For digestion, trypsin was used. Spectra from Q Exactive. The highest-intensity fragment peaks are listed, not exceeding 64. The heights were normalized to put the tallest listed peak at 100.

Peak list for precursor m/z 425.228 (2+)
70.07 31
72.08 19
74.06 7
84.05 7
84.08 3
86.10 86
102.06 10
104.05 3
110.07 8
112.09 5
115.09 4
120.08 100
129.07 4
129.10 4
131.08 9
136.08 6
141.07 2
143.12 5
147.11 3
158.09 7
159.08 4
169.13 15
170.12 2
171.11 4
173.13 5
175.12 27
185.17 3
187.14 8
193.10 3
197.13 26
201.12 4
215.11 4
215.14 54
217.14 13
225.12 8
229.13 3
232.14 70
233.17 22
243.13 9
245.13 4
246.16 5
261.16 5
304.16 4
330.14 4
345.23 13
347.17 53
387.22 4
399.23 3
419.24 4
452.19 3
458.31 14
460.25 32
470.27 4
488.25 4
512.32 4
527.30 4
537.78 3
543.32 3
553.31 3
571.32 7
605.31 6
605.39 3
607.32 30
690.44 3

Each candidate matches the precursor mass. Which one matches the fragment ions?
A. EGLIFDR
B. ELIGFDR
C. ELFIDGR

Result: C, ELFIDGR.

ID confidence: high, 99%
Fragment annotation:
  120.08 Imm-F
  86.10 Imm-L/I
  232.14 y2
  215.14 a2
  347.17 y3
  460.25 y4
  607.32 y5
  175.12 y1
  233.17 int LF-CO
  102.06 a1
  243.13 b2
  225.12 b2-H2O
  84.05 Imm-E-H2O
  158.09 y1-NH3
  261.16 int LF
  112.09 Imm-R-NH3
  215.11 y2-NH3
  330.14 y3-NH3
  304.16 y5^2
Probably mixed in: ARELTPFIVAR, charge 3, m/z 424.92; its peaks: y2 246.16, y3 345.23, y4 458.31, b4 470.27, b5 571.32